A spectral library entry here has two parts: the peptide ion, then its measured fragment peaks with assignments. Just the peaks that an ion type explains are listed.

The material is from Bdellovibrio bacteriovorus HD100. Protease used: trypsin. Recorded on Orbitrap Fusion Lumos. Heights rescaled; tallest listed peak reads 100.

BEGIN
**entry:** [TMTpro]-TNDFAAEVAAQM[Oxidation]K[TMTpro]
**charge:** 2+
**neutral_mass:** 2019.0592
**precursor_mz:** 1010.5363
#mz,Intensity [%],Annotation
305.216,42,tag ion
406.260,50,b1
451.320,100,y1
534.355,36,y2-CH4SO
598.351,49,y2
635.336,86,b3
733.455,42,y4-CH4SO
782.401,50,b4
797.450,36,y4
804.492,70,y5-CH4SO
853.436,72,b5
868.486,41,y5
978.540,60,parent-CH4SO^2
1053.516,46,b7
1103.632,41,y8-CH4SO
1152.590,36,b8
1153.589,49,b8+i
1223.617,44,b9
END
Match confidence: confident

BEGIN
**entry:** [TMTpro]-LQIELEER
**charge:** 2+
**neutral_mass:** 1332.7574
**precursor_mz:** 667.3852
#mz,Intensity [%],Annotation
304.160,100,y2
305.213,49,tag ion
418.296,64,b1
546.287,71,y4
546.354,54,b2
658.380,36,parent-H2O^2
659.437,32,b3
675.329,17,y5
788.485,67,b4
901.567,33,b5
916.463,24,y7
1030.607,29,b6
END
Match confidence: confident